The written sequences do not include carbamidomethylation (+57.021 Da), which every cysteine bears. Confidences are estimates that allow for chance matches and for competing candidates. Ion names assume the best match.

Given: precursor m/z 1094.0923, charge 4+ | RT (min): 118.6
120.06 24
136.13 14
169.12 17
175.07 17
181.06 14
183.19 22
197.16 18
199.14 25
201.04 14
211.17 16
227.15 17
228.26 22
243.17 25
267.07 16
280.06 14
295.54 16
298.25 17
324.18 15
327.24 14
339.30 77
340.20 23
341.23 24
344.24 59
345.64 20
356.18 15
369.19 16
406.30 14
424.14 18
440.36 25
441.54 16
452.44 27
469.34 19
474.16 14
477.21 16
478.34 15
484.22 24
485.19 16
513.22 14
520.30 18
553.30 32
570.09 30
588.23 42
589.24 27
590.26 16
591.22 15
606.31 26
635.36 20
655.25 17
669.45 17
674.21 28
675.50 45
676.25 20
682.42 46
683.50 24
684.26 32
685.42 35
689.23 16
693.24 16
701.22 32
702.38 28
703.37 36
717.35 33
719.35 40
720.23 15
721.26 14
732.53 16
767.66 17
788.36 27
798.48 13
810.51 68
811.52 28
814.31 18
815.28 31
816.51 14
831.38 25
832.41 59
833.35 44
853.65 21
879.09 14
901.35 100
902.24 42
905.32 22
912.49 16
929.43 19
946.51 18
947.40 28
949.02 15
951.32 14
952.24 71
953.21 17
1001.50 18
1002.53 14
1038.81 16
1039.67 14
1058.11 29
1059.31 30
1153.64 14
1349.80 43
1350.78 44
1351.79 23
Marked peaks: 175.07 is y1+ +R, 682.42 is y6+, 810.51 is y7+ +K, 1153.64 is y10+ +DID, 1349.80 is y12+ +PV, 675.50 is y12++, 1058.11 is y19++, 201.04 is b2+ +EA, 606.31 is b5+ +YNQ, 719.35 is b6+ +L, 832.41 is b7+ +I, 946.51 is b8+ +N, 341.23 is y3-H2O+, 588.23 is b5-H2O+, 929.43 is b8-NH3+, 120.06 is Imm-F, 136.13 is Imm-Y, 683.50 is y6+ iso1, 720.23 is b6+ iso1, 811.52 is y7+ iso1
Call: EAYNQLINPEPVM(ox)FPTVADLNVTPLQLPVDIDKPILAIR
ID confidence: strong, 90%
Formula: C200H322N48O59S | Error: +0.2 ppm | Explained intensity: 24% | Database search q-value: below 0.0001 | Source protein: Uncharacterized protein (SPN3US_0005, G5DE98) | Residues the ladder does not order: E1-A2, Y3-Q5, P9-L20, N21-L27, P28-V29, D30-D32, P34-I38

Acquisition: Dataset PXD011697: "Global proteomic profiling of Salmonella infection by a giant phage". The origin of the sample is Salmonella phage SPN3US. Conditions of this sample: material: cells; medium: M9CA medium with glucose. Digestion of the proteins employed trypsin. The instrument used was Orbitrap Fusion Lumos. Fragment tolerance: 0.5 m/z.